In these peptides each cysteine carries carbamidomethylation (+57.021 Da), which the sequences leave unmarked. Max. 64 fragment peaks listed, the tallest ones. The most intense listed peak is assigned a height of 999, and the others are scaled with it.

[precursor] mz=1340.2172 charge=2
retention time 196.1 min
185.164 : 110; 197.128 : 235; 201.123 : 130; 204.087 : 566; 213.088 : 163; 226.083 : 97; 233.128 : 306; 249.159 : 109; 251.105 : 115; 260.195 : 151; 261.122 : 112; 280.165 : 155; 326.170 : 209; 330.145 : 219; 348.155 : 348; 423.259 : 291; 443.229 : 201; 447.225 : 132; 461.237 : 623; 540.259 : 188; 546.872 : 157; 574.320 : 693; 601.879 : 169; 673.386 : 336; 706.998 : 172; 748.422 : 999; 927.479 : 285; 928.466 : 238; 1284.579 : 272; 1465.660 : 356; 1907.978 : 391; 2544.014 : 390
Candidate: VPYSLLVTSSDVIHSFSVPDLYIK
Assignment confidence: 90%
Molecular formula: C126H195N27O37; Precursor error: -0.3 ppm; Backbone bonds with an ion: 7 of 23; Measured neutral mass: 2678.420 Da
Fragment annotation:
b2	197.13
y2	260.20
int(PDL)	326.17
int(PYS-18)	330.15
int(PYS)	348.16
y3	423.26
b4	447.23
int(PYSL)	461.24
int(PYSLL)	574.32
b6	673.39
y6	748.42
y17	1907.98

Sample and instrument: The sample comes from Schistosoma mansoni. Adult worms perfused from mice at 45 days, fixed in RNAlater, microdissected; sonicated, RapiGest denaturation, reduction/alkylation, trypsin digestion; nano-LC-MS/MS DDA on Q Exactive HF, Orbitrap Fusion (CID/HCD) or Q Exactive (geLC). Conditions of this sample: material: male posterior third (back end); time: adult, 45 days after mouse infection; sex: male. Protease used: trypsin.